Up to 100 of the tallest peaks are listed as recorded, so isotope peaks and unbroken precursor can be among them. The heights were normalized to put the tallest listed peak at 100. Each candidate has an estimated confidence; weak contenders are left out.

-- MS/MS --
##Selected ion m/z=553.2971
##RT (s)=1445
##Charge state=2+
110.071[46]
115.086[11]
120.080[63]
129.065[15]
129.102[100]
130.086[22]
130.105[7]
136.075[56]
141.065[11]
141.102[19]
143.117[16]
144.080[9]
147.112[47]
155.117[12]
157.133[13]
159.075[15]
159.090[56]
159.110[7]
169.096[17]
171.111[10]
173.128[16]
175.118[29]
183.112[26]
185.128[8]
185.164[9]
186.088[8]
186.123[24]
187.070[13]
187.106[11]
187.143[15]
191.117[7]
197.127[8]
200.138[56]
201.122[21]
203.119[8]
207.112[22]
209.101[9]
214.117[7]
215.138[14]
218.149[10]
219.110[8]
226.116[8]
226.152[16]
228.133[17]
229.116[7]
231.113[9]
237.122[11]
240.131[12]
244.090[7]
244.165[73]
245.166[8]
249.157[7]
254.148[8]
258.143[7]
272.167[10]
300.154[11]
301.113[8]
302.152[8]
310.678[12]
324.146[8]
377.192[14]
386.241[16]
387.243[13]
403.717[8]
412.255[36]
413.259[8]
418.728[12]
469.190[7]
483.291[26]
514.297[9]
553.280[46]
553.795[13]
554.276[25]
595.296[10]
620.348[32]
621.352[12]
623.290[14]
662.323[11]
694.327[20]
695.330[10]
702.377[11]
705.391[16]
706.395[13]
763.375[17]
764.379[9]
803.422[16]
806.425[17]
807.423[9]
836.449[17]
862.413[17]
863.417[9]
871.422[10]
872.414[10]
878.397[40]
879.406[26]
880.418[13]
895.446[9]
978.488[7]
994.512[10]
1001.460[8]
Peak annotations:
147.112 y1 +K
244.165 y2 +P
412.255 y4 +PA
483.291 y5 +A
620.348 y6 +H
310.678 y6 2+
806.425 y7 +W
403.717 y7 2+
187.070 b2 +AD
300.154 b3 +L
623.290 b5 +WH
694.327 b6 +A
862.413 b8 +PA
129.102 y1-H2O
130.086 y1-NH3
226.152 y2-H2O
159.075 a2
595.296 a5
240.131 internal APA
377.192 internal HAPA
110.071 immonium H
159.090 immonium W
130.105 y1-H2O isotope
245.166 y2 isotope
413.259 y4 isotope
621.352 y6 isotope
695.330 b6 isotope
807.423 y7 isotope
863.417 b8 isotope
Hits:
* ADLWHAPAPK [90%]
Modified residues: none | Elemental formula: C52H76N14O13 | Error: +7.2 ppm | Intensity explained: 39% | Cleavages seen: 7 of 9 | Residues the ladder does not order: A1-D2, P7-A8

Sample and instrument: Conditions of this sample: organism: human gut metagenome; material: feces (ex vivo cultured gut microbiota). Proteins were cut into peptides with trypsin. The spectra come from Orbitrap Exploris 480, and fragmentation was by HCD.